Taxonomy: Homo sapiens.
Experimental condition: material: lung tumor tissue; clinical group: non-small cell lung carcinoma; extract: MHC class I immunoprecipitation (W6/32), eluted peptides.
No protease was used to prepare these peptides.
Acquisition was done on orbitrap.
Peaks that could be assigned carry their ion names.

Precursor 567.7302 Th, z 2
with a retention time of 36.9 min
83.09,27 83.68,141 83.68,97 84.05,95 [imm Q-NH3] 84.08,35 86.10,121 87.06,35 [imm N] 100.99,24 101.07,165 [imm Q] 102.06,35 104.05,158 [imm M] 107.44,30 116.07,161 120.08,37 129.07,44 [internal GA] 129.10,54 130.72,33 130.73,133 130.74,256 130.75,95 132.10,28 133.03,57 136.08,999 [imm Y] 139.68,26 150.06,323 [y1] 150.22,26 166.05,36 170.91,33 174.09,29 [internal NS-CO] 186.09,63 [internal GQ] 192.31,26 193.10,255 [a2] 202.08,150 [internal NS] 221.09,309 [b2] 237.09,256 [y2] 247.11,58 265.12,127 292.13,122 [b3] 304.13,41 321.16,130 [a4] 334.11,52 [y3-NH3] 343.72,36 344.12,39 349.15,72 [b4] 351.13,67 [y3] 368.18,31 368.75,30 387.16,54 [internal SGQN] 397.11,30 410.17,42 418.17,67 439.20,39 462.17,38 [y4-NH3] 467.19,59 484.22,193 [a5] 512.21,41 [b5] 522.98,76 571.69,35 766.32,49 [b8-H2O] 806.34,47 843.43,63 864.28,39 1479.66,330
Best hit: YGAGYSGQNSM
Match confidence: near certain
Molecular formula: C47H67N13O18S
Intensity explained: 58%
Bond coverage: 7 of 10
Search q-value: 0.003
Source protein: Heterogeneous nuclear ribonucleoprotein F (HNRNPF, P52597)
Protein positions: 401-411
Observed mass: 1133.446 Da
Order not fixed by the main ion series: Y1-G2, S6-Q8